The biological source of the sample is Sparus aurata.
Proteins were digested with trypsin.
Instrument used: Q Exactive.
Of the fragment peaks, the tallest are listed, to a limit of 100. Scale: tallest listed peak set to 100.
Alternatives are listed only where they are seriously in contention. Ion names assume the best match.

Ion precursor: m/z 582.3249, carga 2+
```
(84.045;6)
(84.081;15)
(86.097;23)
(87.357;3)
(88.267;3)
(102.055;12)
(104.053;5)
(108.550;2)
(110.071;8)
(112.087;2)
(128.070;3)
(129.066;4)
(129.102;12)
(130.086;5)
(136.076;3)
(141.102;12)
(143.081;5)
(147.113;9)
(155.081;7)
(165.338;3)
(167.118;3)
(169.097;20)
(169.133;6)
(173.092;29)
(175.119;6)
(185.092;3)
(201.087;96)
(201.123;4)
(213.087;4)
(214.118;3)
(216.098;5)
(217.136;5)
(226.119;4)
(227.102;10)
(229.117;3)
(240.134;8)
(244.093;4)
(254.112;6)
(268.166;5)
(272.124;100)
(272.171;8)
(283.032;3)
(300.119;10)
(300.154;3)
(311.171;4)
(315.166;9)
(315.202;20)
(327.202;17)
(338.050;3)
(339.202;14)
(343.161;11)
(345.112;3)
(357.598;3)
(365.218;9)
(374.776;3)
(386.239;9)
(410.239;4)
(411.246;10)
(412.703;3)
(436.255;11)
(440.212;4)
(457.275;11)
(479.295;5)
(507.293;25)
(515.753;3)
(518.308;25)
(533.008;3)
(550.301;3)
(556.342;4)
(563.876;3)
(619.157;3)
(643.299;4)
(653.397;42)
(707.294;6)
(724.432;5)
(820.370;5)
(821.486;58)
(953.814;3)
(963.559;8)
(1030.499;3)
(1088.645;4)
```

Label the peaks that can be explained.
y1+ at 147.113, y3+ at 315.202, y4+ at 386.239, y5+ at 457.275, y11+ at 963.559, b2+ at 201.087, b3+ at 300.154, y1-H2O+ at 129.102, y1-NH3+ at 130.086, y2-NH3+ at 201.123, a2+ at 173.092, int(AAA) at 214.118, int(APA) at 240.134, int(VAP) at 268.166, int(APAA) at 311.171, int(VAPA) at 339.202, Imm-E-H2O at 84.045, Imm-K-NH3 at 84.081, Imm-E at 102.055

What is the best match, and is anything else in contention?
AEVAPAPAAAPAK
Match confidence: 0.99

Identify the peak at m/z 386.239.
What appears at m/z 386.239 is y4+, namely the last 4 residues (APAK), charge 1+.